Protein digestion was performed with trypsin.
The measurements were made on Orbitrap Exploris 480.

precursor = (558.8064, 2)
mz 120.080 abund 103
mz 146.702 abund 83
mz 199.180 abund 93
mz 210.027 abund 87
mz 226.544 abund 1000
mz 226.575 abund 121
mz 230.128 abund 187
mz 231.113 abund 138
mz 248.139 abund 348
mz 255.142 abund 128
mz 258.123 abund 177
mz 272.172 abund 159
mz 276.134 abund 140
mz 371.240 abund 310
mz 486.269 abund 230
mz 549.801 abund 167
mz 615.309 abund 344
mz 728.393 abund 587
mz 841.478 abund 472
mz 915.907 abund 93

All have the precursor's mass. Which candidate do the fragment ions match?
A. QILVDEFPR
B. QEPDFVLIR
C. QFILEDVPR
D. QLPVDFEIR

Answer: C

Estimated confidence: near certain, 99%
Interpreted peaks:
120.080  Imm-F
248.139  a2
255.142  y2-NH3
258.123  b2-H2O
272.172  y2
276.134  b2
371.240  y3
486.269  y4
549.801  precursor-H2O++
615.309  y5
728.393  y6
841.478  y7